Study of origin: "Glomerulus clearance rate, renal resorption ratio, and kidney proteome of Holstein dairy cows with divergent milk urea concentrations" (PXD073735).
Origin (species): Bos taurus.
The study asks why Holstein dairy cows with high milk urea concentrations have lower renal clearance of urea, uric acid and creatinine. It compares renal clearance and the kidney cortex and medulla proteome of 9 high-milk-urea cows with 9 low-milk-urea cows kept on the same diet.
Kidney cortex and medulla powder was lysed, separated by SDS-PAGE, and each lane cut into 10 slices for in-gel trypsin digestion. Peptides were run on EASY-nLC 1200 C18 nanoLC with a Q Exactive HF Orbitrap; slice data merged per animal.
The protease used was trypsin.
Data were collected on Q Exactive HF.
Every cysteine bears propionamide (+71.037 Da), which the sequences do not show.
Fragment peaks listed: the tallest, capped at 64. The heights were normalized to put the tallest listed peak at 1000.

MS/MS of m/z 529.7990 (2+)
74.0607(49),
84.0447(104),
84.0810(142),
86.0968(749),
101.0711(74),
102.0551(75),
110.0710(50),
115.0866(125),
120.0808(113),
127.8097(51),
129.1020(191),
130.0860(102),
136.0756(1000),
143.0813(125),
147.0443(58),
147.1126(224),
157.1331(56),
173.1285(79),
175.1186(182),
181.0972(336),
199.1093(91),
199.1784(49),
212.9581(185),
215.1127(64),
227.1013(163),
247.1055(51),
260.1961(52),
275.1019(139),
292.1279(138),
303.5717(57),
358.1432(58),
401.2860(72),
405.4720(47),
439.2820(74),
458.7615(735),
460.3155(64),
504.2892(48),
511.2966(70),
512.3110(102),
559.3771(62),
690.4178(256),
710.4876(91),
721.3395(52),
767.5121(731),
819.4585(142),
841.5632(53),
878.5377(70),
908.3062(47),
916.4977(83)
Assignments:
mz,ion
147.1126,y1 +K
260.1961,y2 +L
460.3155,y4 +SL
559.3771,y5 +V
690.4178,y6 +M
819.4585,y7 +E
458.7615,y8++ +P
143.0813,b2 +AA
129.1020,y1-H2O
130.0860,y1-NH3
115.0866,a2
358.1432,int. PEM
84.0447,E-H2O immonium
84.0810,K-NH3 immonium
86.0968,L/I immonium
102.0551,E immonium
Likeliest peptide: AAPEMVSLLK
ID confidence: confident
Mods: none
Elemental formula: C47H83N11O14S
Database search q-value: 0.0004
Species: Bos taurus
Measured neutral mass: 1057.583 Da